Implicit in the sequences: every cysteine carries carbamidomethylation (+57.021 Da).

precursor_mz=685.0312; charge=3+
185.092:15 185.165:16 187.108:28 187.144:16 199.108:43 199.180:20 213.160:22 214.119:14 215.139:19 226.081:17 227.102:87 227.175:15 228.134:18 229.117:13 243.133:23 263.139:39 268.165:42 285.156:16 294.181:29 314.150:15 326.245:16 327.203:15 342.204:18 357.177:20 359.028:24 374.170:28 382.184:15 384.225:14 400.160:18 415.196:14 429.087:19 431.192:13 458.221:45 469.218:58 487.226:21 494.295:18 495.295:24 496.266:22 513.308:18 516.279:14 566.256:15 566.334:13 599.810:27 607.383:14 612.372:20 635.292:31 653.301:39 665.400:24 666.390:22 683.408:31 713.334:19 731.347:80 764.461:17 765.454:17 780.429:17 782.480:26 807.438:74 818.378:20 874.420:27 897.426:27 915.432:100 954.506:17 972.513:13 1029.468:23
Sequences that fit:
* VSVLNVAVLENPSPFHSPF 0.99
Modifications: none | Elemental formula: C96H145N23O27 | Theoretical neutral mass: 2052.0680 Da | Intensity explained: 58% | Bond coverage: 11 of 18 | Protein: Histone chaperone ASF1B (ASF1B, Q9NVP2) | Neutral mass: 2052.072 Da | Residues the ladder does not order: V1-S2, V3-N5, L9-E10, P14-F15, H16-S17, P18-F19
Annotated peaks:
- 915.432: y(8)
- 731.347: y(6)
- 469.218: y(4)-H2O
- 458.221: y(8)++
- 268.165: b(3)-H2O
- 653.301: PSPFHS internal
- 263.139: y(2)
- 683.408: b(7)
- 187.108: b(2)
- 897.426: y(8)-H2O
- 782.480: b(8)
- 495.295: b(5)-H2O
- 665.400: b(7)-H2O
- 1029.468: y(9)
- 243.133: LE internal
- 213.160: VL internal
- 666.390: b(7)-NH3
- 487.226: y(4)
- 818.378: y(7)
- 357.177: y(6)-H2O++
- 612.372: b(6)
- 215.139: LE-CO internal
- 713.334: y(6)-H2O
- 228.134: LN internal
- 513.308: b(5)
- 342.204: VLE internal
- 764.461: b(8)-H2O
- 765.454: b(8)-NH3
- 185.165: VL-CO internal
- 285.156: NVA internal
- 327.203: VLN internal
- 382.184: PFH internal
- 185.092: PS internal
- 214.119: NV internal
- 384.225: NVAV internal

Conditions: Sample from Homo sapiens. Experimental condition: run type: fraction series; material: cell lysate tryptic digest; method: 2D SCX-RP UHPLC-MS/MS, long gradients; fraction: SCX 50 mM salt step. The fragmentation method was HCD.